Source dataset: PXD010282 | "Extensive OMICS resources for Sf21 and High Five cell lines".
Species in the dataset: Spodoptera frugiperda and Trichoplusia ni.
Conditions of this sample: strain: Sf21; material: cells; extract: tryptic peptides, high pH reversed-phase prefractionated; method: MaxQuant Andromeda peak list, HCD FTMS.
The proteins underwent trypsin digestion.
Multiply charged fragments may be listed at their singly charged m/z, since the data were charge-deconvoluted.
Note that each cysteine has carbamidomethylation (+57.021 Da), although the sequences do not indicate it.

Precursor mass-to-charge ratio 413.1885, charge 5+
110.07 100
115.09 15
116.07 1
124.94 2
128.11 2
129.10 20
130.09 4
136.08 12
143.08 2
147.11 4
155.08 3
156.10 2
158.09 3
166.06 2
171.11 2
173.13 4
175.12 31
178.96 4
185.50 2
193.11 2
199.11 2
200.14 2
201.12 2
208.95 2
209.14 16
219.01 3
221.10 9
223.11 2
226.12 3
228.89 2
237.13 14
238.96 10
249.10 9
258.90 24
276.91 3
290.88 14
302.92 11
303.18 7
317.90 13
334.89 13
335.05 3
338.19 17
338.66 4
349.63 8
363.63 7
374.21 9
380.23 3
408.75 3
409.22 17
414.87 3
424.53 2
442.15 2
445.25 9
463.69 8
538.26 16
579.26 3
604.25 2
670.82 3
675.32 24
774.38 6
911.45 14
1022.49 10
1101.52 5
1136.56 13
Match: M(ox)HCSGHVTPQHVHEAYR
Reliability: very strong, 99%
Precursor mass error: +0.2 ppm; Share of listed intensity explained: 59%; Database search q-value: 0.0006; Species: Spodoptera frugiperda
Ion assignments:
m/z 175.12: y1
m/z 338.19: y2
m/z 409.22: y3
m/z 538.26: y4
m/z 675.32: y5
m/z 774.38: y6
m/z 911.45: y7
m/z 1136.56: y9
m/z 363.63: b6 2+
m/z 463.69: b8 2+
m/z 158.09: y1-NH3
m/z 1022.49: y8-NH3
m/z 221.10: b2-CH4SO
m/z 171.11: int. TP-CO
m/z 173.13: int. VT-CO
m/z 199.11: int. TP
m/z 201.12: int. VT
m/z 209.14: int. HV-CO
m/z 226.12: int. PQ
m/z 237.13: int. HV
m/z 442.15: int. HCSG
m/z 110.07: H immonium
m/z 136.08: Y immonium